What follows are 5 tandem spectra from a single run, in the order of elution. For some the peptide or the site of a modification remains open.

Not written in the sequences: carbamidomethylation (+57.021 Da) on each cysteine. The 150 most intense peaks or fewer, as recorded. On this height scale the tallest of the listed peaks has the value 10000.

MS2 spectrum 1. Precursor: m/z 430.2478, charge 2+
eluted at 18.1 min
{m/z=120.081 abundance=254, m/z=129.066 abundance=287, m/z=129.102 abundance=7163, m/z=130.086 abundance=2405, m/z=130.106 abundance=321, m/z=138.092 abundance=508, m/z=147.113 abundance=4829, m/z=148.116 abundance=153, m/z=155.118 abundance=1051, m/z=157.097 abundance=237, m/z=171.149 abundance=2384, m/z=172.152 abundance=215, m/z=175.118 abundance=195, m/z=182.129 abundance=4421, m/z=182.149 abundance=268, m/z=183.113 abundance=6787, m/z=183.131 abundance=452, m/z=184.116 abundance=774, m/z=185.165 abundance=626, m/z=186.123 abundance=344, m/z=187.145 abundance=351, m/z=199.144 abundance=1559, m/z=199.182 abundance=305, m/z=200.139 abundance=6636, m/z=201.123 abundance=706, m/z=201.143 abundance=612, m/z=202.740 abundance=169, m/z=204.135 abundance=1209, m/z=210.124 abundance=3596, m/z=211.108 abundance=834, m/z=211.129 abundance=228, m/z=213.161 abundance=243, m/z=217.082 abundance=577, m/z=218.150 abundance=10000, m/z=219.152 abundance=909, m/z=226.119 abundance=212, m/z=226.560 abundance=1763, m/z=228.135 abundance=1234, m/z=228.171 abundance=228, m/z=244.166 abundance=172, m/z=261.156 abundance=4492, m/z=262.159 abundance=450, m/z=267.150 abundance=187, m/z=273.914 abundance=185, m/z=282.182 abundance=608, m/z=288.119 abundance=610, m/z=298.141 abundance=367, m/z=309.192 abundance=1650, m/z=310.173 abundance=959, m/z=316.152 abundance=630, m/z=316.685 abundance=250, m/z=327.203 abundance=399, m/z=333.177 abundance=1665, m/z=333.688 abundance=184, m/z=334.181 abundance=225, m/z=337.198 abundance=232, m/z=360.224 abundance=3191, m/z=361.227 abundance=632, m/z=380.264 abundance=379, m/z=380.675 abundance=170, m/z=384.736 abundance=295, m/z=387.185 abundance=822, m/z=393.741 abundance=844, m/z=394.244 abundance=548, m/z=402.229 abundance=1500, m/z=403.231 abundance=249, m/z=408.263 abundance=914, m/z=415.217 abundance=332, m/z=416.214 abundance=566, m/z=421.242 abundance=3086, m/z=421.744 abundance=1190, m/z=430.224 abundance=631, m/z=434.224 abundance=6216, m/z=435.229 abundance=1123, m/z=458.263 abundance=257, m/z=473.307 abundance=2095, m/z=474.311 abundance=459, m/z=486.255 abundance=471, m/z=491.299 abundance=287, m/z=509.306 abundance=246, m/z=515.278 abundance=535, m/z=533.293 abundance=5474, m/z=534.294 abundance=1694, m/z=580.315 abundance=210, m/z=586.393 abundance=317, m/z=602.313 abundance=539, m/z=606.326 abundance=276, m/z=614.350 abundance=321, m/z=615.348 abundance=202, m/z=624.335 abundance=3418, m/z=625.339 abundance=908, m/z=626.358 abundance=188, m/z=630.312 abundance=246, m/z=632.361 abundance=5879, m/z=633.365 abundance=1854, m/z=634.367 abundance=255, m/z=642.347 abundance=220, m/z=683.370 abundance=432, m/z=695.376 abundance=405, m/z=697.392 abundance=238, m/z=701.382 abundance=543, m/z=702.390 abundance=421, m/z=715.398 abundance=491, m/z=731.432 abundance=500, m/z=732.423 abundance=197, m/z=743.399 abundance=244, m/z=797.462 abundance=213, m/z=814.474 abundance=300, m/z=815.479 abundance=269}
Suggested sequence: QVVVTDAK (99%)
PTMs: none | Precursor mass error: -0.0 ppm | Bond coverage: 7 of 7 | From protein: Fervidolysin (fls, Q93LQ6) | Position in protein: 479-486
Interpreted peaks:
129.102 → y1-H2O+
130.086 → y1-NH3+
130.106 → y1-H2O+ isotope
147.113 → y1+
148.116 → y1+ isotope
171.149 → int. VV-CO
172.152 → int. VV-CO isotope
199.144 → int. VV
200.139 → a2+
201.123 → y2-NH3+
201.143 → a2+ isotope
210.124 → b2-H2O+
211.108 → b2-NH3+
211.129 → b2-H2O+ isotope
217.082 → int. TD
218.150 → y2+
219.152 → y2+ isotope
228.135 → b2+
267.150 → y5++
288.119 → int. TDA
309.192 → b3-H2O+
310.173 → b3-NH3+
316.152 → y3-NH3+
316.685 → y6++
327.203 → b3+
333.177 → y3+
334.181 → y3+ isotope
387.185 → int. VTDA
408.263 → b4-H2O+
415.217 → int. VVTD
416.214 → y4-H2O+
421.242 → p-H2O++
421.744 → p-H2O++ isotope
434.224 → y4+
435.229 → y4+ isotope
509.306 → b5-H2O+
515.278 → y5-H2O+
533.293 → y5+
534.294 → y5+ isotope
614.350 → y6-H2O+
615.348 → y6-H2O+ isotope
624.335 → b6-H2O+
625.339 → b6-H2O+ isotope
632.361 → y6+
633.365 → y6+ isotope
634.367 → y6+ 2nd isotope
642.347 → b6+
695.376 → b7-H2O+
731.432 → y7+

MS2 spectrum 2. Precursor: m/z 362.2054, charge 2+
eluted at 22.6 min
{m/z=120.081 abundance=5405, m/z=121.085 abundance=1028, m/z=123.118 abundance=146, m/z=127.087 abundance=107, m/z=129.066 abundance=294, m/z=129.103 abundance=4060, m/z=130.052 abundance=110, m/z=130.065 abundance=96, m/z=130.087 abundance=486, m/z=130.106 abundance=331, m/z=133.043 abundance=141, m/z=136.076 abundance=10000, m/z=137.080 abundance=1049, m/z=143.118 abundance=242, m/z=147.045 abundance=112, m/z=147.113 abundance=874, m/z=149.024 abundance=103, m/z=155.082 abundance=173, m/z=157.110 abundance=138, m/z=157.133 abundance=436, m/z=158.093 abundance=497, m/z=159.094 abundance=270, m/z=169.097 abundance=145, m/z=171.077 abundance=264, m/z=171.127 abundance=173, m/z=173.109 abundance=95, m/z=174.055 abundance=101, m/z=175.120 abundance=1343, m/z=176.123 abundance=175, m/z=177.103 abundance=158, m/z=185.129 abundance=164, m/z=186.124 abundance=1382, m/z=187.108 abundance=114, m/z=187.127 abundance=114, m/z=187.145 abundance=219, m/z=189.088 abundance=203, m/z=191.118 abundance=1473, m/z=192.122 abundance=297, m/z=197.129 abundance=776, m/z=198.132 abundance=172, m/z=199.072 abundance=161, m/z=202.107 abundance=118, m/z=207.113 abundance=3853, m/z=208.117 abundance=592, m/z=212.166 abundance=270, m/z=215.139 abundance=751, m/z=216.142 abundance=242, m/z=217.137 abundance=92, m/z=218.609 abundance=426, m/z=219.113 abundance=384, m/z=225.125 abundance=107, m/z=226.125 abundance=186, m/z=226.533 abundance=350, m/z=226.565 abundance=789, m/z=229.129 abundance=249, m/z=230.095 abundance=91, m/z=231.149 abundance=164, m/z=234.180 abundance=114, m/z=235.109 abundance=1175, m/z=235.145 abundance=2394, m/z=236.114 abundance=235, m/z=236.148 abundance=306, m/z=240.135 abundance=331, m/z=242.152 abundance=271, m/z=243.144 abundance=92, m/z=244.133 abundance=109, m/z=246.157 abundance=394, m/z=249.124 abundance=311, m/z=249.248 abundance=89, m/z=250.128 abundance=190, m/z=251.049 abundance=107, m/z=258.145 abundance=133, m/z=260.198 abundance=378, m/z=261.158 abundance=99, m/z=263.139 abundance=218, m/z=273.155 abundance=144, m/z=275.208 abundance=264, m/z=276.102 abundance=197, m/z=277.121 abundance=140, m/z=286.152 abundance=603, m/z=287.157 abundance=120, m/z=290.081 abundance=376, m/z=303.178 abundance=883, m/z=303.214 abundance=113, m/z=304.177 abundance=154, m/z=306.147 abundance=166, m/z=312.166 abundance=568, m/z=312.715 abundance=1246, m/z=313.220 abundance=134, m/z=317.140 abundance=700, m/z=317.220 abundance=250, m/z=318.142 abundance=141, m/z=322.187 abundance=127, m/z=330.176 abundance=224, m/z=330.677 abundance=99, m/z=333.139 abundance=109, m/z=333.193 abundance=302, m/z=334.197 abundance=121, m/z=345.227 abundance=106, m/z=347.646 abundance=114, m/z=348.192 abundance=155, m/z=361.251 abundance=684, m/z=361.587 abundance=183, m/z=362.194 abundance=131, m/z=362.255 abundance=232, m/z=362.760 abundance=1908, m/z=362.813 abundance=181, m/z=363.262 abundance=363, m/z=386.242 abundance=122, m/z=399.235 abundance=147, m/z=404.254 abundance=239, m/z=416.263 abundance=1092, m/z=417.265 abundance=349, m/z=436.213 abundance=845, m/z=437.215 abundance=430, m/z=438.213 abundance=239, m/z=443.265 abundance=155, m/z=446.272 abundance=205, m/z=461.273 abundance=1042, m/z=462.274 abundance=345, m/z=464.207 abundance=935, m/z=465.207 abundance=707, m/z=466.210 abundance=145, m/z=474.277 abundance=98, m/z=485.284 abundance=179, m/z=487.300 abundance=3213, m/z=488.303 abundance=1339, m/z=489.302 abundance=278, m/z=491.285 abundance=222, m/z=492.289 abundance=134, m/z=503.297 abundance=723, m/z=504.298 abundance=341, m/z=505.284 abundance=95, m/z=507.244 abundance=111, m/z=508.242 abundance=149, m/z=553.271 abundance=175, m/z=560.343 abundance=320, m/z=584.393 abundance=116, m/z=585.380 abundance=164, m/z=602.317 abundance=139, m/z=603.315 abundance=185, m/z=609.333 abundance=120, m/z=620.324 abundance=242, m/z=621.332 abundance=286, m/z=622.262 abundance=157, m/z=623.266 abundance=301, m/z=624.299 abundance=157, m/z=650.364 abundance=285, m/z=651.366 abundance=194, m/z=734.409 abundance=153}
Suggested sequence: YVGSGKL (70%) / another sequence or form (30%)
Interpreted peaks:
136.076 → Y immonium
137.080 → Y immonium isotope
235.145 → a2+
236.148 → a2+ isotope
260.198 → y2+
263.139 → b2+
273.155 → int. SGK
317.220 → y3+
330.176 → int. GSGK
386.242 → y4-H2O+
404.254 → y4+
443.265 → y5-H2O+
461.273 → y5+
462.274 → y5+ isotope
560.343 → y6+

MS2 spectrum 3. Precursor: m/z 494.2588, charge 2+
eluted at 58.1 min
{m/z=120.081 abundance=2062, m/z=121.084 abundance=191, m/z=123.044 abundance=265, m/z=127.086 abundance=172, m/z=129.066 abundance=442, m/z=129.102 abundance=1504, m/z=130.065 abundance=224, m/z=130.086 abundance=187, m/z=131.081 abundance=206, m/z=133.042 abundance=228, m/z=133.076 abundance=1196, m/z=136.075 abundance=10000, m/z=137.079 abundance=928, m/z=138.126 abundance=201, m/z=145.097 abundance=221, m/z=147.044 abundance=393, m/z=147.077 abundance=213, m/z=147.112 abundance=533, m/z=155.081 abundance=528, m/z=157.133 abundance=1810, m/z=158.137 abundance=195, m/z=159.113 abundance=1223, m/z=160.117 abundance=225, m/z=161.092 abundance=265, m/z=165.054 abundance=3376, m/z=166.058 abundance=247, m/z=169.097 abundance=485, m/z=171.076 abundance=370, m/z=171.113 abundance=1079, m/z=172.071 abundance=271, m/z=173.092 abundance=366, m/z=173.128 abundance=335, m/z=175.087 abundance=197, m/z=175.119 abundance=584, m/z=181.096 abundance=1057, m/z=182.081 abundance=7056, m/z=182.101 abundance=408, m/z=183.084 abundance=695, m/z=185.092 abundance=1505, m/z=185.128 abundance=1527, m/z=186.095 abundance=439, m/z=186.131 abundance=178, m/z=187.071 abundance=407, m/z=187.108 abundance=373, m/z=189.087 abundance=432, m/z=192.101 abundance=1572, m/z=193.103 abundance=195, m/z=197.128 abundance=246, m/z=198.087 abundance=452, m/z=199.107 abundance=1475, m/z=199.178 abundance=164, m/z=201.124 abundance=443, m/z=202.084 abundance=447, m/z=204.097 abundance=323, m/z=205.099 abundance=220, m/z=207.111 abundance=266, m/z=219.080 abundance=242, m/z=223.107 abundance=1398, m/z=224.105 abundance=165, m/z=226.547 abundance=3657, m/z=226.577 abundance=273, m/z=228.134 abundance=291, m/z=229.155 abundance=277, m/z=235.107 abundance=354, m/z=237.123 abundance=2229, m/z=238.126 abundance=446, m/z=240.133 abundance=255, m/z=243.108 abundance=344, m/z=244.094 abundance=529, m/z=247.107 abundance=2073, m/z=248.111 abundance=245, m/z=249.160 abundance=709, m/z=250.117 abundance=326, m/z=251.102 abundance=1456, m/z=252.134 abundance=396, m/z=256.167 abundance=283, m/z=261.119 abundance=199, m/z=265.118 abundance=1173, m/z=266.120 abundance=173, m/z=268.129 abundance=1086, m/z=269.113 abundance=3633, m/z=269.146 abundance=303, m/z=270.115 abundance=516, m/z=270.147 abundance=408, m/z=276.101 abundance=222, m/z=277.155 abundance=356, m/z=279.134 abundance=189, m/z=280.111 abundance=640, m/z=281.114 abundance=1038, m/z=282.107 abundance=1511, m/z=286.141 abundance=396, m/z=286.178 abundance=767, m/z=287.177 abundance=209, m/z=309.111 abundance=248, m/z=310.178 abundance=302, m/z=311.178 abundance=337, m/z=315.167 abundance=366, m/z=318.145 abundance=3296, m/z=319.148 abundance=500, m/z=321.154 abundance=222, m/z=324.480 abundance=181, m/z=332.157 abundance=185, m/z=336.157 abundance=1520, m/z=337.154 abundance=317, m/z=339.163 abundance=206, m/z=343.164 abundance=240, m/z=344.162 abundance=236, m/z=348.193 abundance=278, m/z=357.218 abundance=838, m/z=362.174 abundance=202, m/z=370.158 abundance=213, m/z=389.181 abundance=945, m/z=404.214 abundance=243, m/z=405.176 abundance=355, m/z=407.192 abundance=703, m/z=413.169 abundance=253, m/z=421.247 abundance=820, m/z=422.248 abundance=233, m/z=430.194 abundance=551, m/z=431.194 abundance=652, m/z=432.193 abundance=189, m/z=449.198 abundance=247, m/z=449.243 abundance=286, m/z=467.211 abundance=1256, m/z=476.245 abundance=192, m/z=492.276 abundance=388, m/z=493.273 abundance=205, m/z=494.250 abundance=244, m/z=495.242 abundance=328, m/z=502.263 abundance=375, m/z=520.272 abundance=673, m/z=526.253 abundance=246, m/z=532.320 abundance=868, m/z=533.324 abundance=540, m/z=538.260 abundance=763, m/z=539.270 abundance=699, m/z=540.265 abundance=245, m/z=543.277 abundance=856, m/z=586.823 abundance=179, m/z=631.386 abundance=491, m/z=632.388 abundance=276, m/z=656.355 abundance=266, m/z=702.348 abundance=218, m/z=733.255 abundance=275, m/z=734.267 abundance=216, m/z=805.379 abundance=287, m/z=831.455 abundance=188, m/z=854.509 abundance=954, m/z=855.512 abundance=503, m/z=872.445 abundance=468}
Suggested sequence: ISNLDIAGNA (60%) / another sequence or form (40%)
Interpreted peaks:
173.128 → a2+
187.071 → y2-NH3+
201.124 → b2+
204.097 → y2+
243.108 → y3-H2O+
244.094 → y3-NH3+
261.119 → y3+
315.167 → b3+
332.157 → y4+
526.253 → b5-NH3+
543.277 → b5+
656.355 → b6+

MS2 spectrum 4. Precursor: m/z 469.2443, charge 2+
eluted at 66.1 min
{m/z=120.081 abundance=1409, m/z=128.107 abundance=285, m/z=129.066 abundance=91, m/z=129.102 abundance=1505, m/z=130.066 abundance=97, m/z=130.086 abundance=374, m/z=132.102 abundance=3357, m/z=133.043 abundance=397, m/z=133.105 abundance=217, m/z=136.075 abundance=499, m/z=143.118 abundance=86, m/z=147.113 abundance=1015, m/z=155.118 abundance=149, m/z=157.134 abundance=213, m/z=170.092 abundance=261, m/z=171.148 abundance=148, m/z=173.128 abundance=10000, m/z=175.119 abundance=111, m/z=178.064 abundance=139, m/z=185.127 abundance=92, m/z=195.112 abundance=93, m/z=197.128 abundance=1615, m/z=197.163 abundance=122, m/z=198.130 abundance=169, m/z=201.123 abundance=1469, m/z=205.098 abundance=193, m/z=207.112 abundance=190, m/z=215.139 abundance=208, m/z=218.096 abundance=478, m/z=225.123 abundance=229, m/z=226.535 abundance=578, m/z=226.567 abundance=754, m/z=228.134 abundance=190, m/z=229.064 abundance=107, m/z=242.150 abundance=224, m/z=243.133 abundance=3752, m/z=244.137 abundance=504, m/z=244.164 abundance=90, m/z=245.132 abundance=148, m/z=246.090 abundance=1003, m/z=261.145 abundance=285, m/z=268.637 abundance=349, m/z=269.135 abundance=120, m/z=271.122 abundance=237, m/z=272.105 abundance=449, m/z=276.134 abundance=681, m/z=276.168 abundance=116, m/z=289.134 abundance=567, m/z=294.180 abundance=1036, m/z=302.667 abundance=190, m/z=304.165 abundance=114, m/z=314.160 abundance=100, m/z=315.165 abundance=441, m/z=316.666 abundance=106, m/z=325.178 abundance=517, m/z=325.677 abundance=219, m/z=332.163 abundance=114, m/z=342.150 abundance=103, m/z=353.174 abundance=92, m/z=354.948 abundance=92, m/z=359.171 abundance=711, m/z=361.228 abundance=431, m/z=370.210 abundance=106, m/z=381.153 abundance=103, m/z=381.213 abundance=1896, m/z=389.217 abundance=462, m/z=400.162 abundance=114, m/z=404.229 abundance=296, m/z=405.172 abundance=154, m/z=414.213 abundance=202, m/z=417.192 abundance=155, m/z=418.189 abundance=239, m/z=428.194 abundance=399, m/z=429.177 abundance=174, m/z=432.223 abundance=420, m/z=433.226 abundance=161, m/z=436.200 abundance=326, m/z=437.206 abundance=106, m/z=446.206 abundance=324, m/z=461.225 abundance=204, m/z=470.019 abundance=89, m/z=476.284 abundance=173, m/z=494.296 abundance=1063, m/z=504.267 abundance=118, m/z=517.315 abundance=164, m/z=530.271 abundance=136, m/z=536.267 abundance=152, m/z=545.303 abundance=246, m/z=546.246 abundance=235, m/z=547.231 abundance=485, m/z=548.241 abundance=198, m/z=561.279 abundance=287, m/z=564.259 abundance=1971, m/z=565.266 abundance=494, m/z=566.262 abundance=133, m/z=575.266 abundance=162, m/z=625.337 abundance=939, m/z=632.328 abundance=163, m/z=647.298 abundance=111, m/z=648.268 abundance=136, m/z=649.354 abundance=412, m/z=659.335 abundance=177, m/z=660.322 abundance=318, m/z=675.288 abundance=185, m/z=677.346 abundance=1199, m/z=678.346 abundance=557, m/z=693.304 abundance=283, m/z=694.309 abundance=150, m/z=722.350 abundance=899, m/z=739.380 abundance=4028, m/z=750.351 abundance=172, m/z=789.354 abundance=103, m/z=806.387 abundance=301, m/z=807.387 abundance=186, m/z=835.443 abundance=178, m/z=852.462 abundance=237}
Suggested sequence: CKFGAIEL (95%)
PTMs: only the fixed ones | Precursor mass error: +0.2 ppm | Bond coverage: 5 of 7 | From protein: NADH:ubiquinone oxidoreductase, NADH-binding (51 kD) subunit (Ferpe_0861, H9UBT2) | Position in protein: 625-632
Interpreted peaks:
120.081 → F immonium
132.102 → y1+
133.043 → a1+
133.105 → y1+ isotope
242.150 → int. GAI
243.133 → y2-H2O+
244.137 → y2-H2O+ isotope
261.145 → y2+
271.122 → b2-H2O+
272.105 → b2-NH3+
276.134 → int. FGA
289.134 → b2+
389.217 → int. FGAI
404.229 → int. KFGA
418.189 → b3-H2O+
436.200 → b3+
437.206 → b3+ isotope
536.267 → a5+
546.246 → b5-H2O+
547.231 → b5-NH3+
564.259 → b5+
565.266 → b5+ isotope
649.354 → y6+
659.335 → b6-H2O+
660.322 → b6-NH3+
677.346 → b6+
678.346 → b6+ isotope
789.354 → b7-NH3+
806.387 → b7+
807.387 → b7+ isotope

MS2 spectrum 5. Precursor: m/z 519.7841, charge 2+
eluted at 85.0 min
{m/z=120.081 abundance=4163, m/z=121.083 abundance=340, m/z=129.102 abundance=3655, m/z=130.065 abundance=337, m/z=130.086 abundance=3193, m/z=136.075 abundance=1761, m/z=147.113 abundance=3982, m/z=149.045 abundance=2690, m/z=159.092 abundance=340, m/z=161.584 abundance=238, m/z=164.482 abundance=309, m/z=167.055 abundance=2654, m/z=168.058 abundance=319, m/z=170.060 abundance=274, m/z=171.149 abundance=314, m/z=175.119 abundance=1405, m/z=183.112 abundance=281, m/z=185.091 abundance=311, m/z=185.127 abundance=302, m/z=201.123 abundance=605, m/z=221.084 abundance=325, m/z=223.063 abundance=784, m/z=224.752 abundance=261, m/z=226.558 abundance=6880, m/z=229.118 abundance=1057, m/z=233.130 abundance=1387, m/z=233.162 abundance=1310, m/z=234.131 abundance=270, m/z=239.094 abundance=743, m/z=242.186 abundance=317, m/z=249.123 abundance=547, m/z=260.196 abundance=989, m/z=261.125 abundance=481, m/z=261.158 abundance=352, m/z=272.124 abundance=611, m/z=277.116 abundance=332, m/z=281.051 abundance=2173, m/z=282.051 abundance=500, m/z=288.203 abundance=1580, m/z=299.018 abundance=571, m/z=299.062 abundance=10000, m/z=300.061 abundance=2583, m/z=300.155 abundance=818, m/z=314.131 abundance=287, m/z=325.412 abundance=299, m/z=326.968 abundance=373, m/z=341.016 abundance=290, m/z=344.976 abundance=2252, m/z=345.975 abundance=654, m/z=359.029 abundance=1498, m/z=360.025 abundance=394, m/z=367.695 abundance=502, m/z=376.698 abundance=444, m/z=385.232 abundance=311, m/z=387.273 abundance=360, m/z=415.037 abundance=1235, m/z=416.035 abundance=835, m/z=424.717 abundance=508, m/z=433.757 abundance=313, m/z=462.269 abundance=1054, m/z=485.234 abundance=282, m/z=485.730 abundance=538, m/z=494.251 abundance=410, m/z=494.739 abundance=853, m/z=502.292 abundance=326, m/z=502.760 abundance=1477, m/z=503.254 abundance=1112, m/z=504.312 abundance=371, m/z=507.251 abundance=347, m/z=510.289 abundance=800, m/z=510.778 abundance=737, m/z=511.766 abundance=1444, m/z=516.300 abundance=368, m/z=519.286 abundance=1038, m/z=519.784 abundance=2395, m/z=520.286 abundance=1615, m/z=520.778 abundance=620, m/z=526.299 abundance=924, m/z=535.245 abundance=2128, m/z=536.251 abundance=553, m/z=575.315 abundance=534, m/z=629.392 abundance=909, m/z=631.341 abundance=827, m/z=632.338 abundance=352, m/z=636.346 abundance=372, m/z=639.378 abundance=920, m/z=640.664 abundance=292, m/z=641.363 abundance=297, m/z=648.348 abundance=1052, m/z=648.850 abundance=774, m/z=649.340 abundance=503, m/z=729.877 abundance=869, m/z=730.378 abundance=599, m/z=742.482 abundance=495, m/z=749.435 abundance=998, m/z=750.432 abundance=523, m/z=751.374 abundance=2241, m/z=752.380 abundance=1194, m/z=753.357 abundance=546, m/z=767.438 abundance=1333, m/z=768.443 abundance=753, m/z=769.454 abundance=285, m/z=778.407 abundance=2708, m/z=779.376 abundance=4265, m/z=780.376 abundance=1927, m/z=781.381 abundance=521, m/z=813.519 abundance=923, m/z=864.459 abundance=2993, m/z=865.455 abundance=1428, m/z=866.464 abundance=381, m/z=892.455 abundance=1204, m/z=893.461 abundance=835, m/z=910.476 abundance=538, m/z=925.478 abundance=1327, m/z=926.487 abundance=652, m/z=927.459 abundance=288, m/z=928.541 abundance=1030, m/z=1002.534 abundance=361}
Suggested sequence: IFFEDVLR (99%)
PTMs: none | Precursor mass error: -0.9 ppm | Bond coverage: 7 of 7 | From protein: Glycosyltransferase (Ferpe_0502, H9UAU7) | Position in protein: 270-277
Interpreted peaks:
120.081 → F immonium
121.083 → F immonium isotope
175.119 → y1+
233.162 → a2+
261.158 → b2+
288.203 → y2+
387.273 → y3+
502.292 → y4+
510.778 → p-H2O++
519.784 → p++
520.286 → p++ isotope
631.341 → y5+
751.374 → b6+
752.380 → b6+ isotope
778.407 → y6+
864.459 → b7+
865.455 → b7+ isotope
866.464 → b7+ 2nd isotope
925.478 → y7+
926.487 → y7+ isotope

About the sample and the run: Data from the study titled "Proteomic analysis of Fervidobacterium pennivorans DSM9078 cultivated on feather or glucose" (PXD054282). Source organism: Fervidobacterium pennivorans DSM 9078. Digestion enzyme: trypsin. Data were collected on Orbitrap Exploris 480.